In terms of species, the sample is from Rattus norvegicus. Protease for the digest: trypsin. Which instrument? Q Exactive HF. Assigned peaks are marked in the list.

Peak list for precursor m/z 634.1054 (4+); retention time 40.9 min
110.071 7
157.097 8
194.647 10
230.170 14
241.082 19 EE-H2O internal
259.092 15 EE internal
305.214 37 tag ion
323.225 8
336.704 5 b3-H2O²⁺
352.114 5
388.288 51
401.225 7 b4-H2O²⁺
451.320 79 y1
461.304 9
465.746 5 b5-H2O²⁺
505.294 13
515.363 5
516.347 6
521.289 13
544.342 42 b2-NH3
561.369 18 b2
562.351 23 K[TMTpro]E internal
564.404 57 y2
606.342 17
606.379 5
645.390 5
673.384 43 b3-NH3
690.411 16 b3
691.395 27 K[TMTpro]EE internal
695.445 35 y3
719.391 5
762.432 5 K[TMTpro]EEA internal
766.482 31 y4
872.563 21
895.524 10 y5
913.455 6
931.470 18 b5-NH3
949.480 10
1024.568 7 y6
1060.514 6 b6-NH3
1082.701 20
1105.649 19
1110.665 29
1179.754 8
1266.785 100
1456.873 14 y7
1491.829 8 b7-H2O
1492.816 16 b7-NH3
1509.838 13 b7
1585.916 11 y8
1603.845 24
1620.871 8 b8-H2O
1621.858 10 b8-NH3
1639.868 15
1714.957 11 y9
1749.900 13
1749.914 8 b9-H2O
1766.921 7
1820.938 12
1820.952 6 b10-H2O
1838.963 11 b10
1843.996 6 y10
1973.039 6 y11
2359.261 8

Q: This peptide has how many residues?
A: A total of 13 residues.

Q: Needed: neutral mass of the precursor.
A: The value is 2532.392 Da, the product of (m/z − 1.00728) and 4.

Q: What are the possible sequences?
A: QK[TMTpro]EEEEK[TMTpro]EEAMLK[TMTpro] [0.99]

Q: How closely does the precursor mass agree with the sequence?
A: From the calculated m/z, 634.1054, an error of -0.1 ppm follows.

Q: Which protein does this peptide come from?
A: Regulating synaptic membrane exocytosis protein 1 (Rims1, Q9JIR4), residues 43 to 55.